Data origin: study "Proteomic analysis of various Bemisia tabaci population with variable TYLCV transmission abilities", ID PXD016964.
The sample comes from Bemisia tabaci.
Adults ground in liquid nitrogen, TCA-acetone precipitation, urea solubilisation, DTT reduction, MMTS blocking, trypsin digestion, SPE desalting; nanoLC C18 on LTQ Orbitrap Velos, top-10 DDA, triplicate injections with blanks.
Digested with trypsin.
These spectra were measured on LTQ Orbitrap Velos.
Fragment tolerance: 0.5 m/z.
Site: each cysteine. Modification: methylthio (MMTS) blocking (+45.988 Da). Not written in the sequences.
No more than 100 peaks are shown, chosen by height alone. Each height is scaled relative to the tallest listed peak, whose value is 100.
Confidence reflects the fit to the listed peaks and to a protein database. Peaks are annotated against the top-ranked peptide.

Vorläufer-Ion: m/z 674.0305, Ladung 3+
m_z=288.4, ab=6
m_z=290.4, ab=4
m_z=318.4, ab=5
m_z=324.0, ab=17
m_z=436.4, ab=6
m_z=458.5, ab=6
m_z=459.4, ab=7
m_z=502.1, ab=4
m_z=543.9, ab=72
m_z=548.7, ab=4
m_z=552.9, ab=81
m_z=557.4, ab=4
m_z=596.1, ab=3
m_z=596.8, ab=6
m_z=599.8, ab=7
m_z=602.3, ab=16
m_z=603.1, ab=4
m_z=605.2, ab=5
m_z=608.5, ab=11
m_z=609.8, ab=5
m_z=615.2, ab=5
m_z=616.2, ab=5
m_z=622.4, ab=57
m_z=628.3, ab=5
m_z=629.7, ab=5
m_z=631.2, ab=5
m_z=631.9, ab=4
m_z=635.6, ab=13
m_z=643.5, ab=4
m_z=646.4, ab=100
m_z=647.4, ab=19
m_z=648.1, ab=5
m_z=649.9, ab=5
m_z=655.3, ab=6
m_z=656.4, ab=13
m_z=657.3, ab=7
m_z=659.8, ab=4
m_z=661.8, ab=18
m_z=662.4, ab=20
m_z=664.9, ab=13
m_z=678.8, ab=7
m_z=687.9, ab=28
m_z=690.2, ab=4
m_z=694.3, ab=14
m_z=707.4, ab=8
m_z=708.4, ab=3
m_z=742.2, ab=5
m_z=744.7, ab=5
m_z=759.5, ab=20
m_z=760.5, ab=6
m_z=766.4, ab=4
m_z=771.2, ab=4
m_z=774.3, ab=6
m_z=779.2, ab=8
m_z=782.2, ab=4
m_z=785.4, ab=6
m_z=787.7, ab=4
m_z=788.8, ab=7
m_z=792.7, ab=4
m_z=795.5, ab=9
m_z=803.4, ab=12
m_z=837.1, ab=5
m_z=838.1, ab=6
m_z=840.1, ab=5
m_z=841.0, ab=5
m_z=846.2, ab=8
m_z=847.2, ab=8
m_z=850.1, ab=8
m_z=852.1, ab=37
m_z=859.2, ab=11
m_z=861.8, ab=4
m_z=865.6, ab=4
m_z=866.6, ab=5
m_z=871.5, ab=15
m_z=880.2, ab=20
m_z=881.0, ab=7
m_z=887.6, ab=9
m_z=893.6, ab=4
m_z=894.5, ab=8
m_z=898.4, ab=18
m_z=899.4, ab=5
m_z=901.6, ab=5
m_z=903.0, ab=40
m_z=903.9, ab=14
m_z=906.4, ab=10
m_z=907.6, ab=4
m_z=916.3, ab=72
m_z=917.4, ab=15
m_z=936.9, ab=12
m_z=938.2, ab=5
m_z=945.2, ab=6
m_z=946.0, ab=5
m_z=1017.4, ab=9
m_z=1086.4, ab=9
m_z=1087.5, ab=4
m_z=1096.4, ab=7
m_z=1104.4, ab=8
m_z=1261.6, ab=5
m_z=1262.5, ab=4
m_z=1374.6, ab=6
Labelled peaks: 324.0 [y5 2+], 543.9 [y9-H2O 2+], 552.9 [y9 2+], 622.4 [b12-H2O 2+], 646.4 [y5], 647.4 [y5 M+1], 687.9 [b13 2+], 690.2 [b7], 759.5 [y6], 760.5 [y6 M+1], 803.4 [b8], 852.1 [y15-H2O 2+], 898.4 [b9-H2O], 899.4 [b9-H2O M+1], 906.4 [y7], 907.6 [y7 M+1], 916.3 [b9], 917.4 [b9 M+1], 1261.6 [b12], 1262.5 [b12 M+1], 1374.6 [b13]
Best hit: TPTTSDSLLPTFLPIFNR, probability 99%
Elemental formula: C93H146N22O28; Bond coverage: 6 of 17; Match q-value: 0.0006; Source protein: Uncharacterized protein (BEMITA_LOCUS969, A0A9P0C078); Species: Bemisia tabaci; Order not fixed by the main ion series: T1-S7, P10-T11, P14-R18